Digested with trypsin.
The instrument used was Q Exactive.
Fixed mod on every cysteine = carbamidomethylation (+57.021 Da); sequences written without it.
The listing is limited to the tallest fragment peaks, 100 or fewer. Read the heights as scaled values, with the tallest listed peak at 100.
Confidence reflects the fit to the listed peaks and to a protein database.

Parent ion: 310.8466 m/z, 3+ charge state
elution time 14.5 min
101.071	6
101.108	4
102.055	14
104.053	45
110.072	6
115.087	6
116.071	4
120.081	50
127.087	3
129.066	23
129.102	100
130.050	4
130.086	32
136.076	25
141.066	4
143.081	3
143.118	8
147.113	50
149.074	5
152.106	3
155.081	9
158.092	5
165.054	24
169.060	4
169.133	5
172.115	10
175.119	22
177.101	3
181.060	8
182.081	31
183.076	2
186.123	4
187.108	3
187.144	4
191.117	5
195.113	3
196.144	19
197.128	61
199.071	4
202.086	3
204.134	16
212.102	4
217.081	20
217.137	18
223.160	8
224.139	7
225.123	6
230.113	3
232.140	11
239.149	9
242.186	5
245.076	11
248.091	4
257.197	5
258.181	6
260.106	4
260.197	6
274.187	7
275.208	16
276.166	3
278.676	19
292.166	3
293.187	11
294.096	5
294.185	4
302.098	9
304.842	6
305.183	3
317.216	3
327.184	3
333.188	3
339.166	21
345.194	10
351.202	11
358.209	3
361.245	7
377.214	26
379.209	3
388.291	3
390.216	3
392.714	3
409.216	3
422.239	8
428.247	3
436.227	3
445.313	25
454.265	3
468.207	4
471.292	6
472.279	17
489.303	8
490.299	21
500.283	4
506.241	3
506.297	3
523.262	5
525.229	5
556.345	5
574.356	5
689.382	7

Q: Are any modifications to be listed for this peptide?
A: Negative.

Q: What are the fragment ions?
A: 129.102 is y1-H2O, 147.113 is y1, 130.086 is y1-NH3, 445.313 is y4, 339.166 is b3-H2O, 278.676 is y5-H2O 2+, 275.208 is y2, 102.055 is immonium E, 345.194 is y6 2+, 302.098 is internal DEG, 223.160 is y4 2+, 689.382 is y6, 224.139 is b2-H2O, 101.071 is a1, 258.181 is y2-NH3, 225.123 is b2-NH3, 304.842 is precursor-H2O 3+, 574.356 is y5, 525.229 is b5-H2O, 257.197 is y2-H2O, 556.345 is y5-H2O, 468.207 is b4-H2O, 101.108 is immonium K, 428.247 is internal EGLK, 392.714 is b7 2+, 388.291 is y3

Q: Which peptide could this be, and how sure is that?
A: QIDEGLKK
Conf.: very high